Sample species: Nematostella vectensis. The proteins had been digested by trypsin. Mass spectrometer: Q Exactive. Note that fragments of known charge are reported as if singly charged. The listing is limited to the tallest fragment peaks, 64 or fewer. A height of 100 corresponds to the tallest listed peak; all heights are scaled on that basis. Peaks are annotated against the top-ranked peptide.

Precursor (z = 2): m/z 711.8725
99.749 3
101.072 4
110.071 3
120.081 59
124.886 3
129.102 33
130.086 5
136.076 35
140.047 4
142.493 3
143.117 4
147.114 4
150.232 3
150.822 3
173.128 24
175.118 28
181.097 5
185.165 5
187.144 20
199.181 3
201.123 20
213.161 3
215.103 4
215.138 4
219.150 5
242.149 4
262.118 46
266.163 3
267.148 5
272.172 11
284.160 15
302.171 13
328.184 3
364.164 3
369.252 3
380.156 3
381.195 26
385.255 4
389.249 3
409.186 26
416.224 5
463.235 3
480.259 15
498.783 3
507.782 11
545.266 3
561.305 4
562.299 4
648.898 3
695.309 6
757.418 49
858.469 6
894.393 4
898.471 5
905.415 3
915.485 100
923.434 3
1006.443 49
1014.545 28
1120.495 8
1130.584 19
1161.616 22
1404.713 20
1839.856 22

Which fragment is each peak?
120.081 imm F
175.118 y1
262.118 b3
409.186 b4
507.782 y9++
757.418 y6
858.469 y7
915.485 y8
1161.616 y10

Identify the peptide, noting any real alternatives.
GGFFVGTPEKVER 0.99

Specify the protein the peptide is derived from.
AB hydrolase-1 domain-containing protein (NEMVEDRAFT_v1g237970, A7RFZ6), residues 421 to 433.

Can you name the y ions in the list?
y1, y6, y7, y8, y9 and y10.

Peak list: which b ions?
b3 and b4.

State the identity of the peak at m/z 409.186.
The ion b4 gives the peak at m/z 409.186; it corresponds to the first 4 residues (GGFF), charge 1+.